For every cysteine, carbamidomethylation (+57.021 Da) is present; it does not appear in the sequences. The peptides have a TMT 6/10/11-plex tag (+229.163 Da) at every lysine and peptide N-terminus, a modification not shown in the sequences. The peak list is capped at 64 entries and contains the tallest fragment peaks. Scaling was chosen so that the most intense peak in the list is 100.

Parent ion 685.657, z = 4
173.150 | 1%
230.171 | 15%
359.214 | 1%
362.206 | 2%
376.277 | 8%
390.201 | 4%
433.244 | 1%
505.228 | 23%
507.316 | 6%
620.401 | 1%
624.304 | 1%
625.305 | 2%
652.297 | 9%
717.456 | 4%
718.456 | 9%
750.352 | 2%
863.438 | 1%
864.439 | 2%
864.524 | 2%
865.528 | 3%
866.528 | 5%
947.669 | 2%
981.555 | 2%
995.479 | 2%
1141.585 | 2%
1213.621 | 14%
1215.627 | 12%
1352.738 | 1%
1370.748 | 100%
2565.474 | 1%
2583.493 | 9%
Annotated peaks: {"376.277": "y1 +K", "947.669": "y4 +ITK", "359.214": "b1 +E", "230.171": "cleaved tag"}
Ranked matches:
- ELANQVSKDFSDITKK [about even]

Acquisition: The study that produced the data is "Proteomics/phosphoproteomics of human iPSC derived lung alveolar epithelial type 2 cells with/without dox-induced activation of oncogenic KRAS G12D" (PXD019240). The material is from Homo sapiens. The sample: strain: iPSC line with NKX2-1 GFP and SFTPC tdTomato reporters; material: iPSC-derived alveolar epithelial type 2 cells; genotype: doxycycline-inducible KRAS G12D in AAVS1; extract: whole proteome; tmt mix: doxycycline vs vehicle. Digestion protease: trypsin. Spectrometer: Q Exactive HF-X. The software merged each recognised isotope cluster into one peak at charge 1.